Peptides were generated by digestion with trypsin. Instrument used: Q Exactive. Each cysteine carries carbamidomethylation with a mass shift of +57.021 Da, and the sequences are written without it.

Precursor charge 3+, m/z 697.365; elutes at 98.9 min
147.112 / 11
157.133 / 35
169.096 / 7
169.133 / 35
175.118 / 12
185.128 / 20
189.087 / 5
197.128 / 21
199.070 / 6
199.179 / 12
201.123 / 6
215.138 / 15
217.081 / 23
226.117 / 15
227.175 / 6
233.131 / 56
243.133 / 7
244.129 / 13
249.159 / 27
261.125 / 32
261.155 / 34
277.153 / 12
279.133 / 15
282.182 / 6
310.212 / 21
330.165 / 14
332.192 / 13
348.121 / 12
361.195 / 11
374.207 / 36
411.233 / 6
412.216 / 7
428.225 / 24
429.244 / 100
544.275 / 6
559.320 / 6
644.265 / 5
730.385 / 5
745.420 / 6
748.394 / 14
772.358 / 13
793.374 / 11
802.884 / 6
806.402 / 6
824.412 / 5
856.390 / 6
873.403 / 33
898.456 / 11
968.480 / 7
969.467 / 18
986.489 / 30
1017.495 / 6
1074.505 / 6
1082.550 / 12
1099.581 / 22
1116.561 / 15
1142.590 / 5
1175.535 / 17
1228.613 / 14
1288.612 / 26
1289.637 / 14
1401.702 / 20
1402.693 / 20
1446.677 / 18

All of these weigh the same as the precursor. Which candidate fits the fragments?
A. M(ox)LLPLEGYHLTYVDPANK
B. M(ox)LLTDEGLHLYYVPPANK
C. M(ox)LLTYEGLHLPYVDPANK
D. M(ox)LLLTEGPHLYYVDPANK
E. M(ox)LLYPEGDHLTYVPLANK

D; M(ox)LLLTEGPHLYYVDPANK. Matched b and y ions by option: 8 for A, 6 for B, 8 for C, 10 for D and 5 for E.

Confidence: probable, 90%
Explained peaks: 147.112 -> y1+, 197.128 -> b2-CH4SO+, 233.131 -> a2+, 244.129 -> y2-NH3+, 261.125 -> b2+, 261.155 -> y2+, 310.212 -> b3-CH4SO+, 332.192 -> y3+, 374.207 -> b3+, 411.233 -> y4-H2O+, 412.216 -> y4-NH3+, 429.244 -> y4+, 544.275 -> y5+, 806.402 -> y7+, 969.467 -> y8+, 1082.550 -> y9+